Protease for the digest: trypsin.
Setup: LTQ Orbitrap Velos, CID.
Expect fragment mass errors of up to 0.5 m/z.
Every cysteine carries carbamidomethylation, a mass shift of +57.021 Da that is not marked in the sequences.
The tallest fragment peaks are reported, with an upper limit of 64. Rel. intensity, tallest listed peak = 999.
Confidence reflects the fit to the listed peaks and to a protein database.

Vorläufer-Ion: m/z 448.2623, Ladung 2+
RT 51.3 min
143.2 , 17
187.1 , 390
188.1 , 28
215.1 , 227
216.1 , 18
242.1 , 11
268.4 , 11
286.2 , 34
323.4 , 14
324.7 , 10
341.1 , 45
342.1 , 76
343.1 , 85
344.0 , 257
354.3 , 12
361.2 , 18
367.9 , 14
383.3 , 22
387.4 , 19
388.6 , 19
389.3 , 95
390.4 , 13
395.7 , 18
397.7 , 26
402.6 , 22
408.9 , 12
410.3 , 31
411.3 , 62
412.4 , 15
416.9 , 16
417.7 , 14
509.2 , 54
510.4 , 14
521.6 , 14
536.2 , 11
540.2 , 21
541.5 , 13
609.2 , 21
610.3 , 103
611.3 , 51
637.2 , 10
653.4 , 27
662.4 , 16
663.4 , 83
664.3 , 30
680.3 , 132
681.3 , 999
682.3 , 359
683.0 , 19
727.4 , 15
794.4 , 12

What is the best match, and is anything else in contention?
TLATWATK[+4.0251], firm, 98%

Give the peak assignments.
187.1 a2, 215.1 b2, 286.2 b3, 341.1 y6^2, 397.7 y7^2, 509.2 y4, 510.4 y4+i, 610.3 y5, 611.3 y5+i, 663.4 y6-H2O, 681.3 y6, 682.3 y6+i

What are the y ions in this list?
y4, y5, y6 and y7.